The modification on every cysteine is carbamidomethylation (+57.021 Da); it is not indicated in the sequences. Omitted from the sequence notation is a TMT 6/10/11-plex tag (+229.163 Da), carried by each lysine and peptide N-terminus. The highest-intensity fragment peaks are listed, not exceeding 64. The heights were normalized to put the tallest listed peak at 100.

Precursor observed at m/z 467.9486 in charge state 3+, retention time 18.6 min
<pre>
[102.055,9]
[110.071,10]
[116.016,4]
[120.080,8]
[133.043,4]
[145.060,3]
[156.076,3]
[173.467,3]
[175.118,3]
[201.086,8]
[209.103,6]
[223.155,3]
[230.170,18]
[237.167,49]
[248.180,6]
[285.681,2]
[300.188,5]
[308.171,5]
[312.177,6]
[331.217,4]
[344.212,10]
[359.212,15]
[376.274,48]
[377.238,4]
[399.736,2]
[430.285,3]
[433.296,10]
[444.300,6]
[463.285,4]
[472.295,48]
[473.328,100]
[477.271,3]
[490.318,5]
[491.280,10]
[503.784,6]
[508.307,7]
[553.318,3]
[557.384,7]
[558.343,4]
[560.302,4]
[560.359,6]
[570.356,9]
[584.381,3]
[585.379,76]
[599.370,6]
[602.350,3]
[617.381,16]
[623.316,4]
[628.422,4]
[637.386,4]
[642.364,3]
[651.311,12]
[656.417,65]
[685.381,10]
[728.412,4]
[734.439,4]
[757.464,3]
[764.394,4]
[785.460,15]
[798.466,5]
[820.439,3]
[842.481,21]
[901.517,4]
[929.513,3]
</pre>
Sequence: ELLAEGSPK (confidence 0.99)
Calculated mass: 1400.8281 Da; Mass error: -2.9 ppm; Bond coverage: 8 of 8; Protein: ER membrane protein complex subunit 2 (CTHT_0066700, G0SGK9)
Ions assigned: immonium E = 102.055 | int(GS) = 145.060 | int(AE) = 201.086 | whole tag = 230.170 | y(2)++ = 237.167 | y(4)-H2O++ = 300.188 | a(1) = 331.217 | b(1) = 359.212 | y(1) = 376.274 | a(2) = 444.300 | b(2) = 472.295 | y(2) = 473.328 | a(3) = 557.384 | y(3) = 560.359 | b(3) = 585.379 | y(4)-H2O = 599.370 | y(4) = 617.381 | a(4) = 628.422 | b(4) = 656.417 | y(5)-H2O = 728.412 | a(5) = 757.464 | b(5) = 785.460 | b(6) = 842.481 | a(7) = 901.517 | b(7) = 929.513
Another precursor seems to contribute: NFCIVAHIDHGK (4+), giving y(2) = 433.296 | b(2) = 491.280 | y(3) = 570.356 | b(3) = 651.311 | y(4) = 685.381 | b(4) = 764.394 | y(5) = 798.466

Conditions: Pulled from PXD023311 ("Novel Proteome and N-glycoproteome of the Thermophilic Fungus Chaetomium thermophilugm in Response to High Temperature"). Organism: Thermochaetoides thermophila. Recorded for this sample: strain: CGMCC 3.17990; material: mycelium; medium: CCM medium; time: 3 days growth; temperature: 30, 50 and 55 °C mixed in one TMT set; fraction: 14. The sample was digested using trypsin. Setup: Q Exactive Plus, HCD.